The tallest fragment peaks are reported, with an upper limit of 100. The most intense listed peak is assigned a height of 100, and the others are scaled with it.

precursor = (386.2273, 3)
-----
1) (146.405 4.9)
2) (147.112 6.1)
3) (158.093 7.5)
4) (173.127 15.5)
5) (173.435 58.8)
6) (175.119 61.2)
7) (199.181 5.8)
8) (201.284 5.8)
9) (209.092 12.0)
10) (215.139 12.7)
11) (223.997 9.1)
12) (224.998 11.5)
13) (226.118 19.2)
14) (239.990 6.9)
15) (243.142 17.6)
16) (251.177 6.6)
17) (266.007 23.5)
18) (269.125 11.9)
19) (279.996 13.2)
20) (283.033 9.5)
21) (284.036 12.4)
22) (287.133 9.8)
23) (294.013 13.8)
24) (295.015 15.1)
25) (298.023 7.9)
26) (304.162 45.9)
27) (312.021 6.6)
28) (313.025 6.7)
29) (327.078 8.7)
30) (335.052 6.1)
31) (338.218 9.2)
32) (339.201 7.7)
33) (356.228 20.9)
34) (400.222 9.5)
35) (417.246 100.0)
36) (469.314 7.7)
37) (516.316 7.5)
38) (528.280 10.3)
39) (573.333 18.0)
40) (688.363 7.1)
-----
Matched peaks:
| m/z | ion |
|---|---|
| 175.119 | y1 +R |
| 304.162 | y2 +E |
| 417.246 | y3 +L |
| 516.316 | y4 +V |
| 573.333 | y5 +G |
| 688.363 | y6 +D |
| 243.142 | b2 +NK |
| 356.228 | b3 +L |
| 469.314 | b4 +I |
| 158.093 | y1-NH3 |
| 287.133 | y2-NH3 |
| 400.222 | y3-NH3 |
| 226.118 | b2-NH3 |
| 338.218 | b3-H2O |
| 339.201 | b3-NH3 |
Candidate sequences:
* NKLIDGVLER 0.99
Modified residues: none
Chemical formula: C50H89N15O16
Precursor error: -1.0 ppm
Backbone bonds with an ion: 8 of 9
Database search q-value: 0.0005
From protein: Cysteine desulfurase IscS (iscS2, Q18BE4)
Taxon: Clostridioides difficile
Measured neutral mass: 1155.660 Da

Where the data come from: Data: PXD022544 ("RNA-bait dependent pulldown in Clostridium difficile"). Sampled organism(s): Clostridioides difficile 630. RNA-binding proteins of Clostridium difficile strain 630 were captured from cell lysate with biotinylated bait RNAs on streptavidin beads and identified by mass spectrometry. Sample conditions: strain: 630; material: cell lysate; extract: RNA-bait pull-down eluate (streptavidin beads). The digestion used trypsin. Mass spectrometer: Orbitrap Fusion. Fragmentation method: HCD.